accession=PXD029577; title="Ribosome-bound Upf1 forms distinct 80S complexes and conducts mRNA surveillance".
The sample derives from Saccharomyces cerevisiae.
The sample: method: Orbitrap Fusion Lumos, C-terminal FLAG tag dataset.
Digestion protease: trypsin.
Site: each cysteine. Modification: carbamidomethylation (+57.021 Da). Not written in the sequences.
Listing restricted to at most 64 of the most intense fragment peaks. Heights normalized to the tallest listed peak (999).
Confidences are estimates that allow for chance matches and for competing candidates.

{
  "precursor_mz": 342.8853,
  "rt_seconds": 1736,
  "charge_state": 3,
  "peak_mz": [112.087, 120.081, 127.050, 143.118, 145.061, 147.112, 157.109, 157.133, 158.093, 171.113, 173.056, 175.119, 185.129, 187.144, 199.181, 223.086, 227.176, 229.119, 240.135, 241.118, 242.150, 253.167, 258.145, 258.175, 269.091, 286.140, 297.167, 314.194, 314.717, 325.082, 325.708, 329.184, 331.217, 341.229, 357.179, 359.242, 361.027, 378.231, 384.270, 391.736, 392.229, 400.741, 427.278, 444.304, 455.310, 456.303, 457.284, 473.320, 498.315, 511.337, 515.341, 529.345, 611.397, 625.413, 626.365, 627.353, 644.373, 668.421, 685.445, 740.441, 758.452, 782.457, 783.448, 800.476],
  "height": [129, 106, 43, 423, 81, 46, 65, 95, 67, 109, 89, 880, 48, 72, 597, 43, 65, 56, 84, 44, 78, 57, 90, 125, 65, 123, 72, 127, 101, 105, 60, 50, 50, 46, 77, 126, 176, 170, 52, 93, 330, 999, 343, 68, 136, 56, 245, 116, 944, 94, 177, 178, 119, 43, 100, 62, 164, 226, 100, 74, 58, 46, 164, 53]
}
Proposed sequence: LGDLALLRR
ID confidence: moderate
Close rivals: LGDLLALRR (very low)
Assigned peaks under the best match: R-17 immonium = 112.087, a2 = 143.118, y1-18 = 157.109, y1-17 = 158.093, b2 = 171.113, y1 = 175.119, a3 = 258.145, b3 = 286.140, y2-17 = 314.194, y5^2 = 314.717, y2 = 331.217, internal-GDLA = 357.179, y3-17 = 427.278, y3 = 444.304, y8^2 = 457.284, y5-17 = 611.397